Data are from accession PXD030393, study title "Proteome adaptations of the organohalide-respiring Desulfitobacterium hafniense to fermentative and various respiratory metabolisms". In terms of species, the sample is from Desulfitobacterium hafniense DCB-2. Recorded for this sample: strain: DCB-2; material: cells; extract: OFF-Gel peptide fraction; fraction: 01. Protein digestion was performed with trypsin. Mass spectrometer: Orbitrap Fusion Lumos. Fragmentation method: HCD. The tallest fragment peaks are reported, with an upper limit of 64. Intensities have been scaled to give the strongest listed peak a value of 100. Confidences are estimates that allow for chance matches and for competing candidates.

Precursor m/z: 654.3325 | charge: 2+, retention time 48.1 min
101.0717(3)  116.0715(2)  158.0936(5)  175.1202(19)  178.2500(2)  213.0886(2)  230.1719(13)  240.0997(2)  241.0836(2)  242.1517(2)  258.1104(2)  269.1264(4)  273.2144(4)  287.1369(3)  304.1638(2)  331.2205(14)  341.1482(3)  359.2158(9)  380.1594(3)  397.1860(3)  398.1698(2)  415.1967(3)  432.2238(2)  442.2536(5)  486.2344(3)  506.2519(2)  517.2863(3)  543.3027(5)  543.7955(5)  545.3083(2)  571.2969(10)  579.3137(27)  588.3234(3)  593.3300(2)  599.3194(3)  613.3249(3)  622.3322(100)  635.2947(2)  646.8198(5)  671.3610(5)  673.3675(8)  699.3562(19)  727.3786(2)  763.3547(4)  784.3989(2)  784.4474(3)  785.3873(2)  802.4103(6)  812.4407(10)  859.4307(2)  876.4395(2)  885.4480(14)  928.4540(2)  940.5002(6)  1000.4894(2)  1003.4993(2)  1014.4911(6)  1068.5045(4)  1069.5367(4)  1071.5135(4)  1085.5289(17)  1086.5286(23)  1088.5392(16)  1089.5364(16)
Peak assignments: 175.1202 y1; 304.1638 y2; 432.2238 y3; 545.3083 y4; 673.3675 y5; 802.4103 y6; 359.2158 b1; 506.2519 b2; 635.2947 b3; 763.3547 b4; 876.4395 b5; 158.0936 y1-NH3; 287.1369 y2-NH3; 415.1967 y3-NH3; 784.3989 y6-H2O; 785.3873 y6-NH3; 885.4480 y7-CH4SO; 442.2536 b2-CH4SO; 571.2969 b3-CH4SO; 699.3562 b4-CH4SO; 812.4407 b5-CH4SO; 940.5002 b6-CH4SO; 1069.5367 b7-CH4SO; 331.2205 a1; 622.3322 p-CH4SO^2+; 101.0717 immonium Q; 230.1719 intact tag
ID: [TMT6plex]-EM[Oxidation]EQLQER
ID confidence: secure
Competing matches: -
Monoisotopic mass: 1306.6390 Da
Precursor error: +8.7 ppm
Explained intensity: 58%
Bond coverage: 7 of 7
From protein: Chromosome partition protein Smc (smc, Q24U48)
Organism: Desulfitobacterium hafniense
Stretches of unproven order: none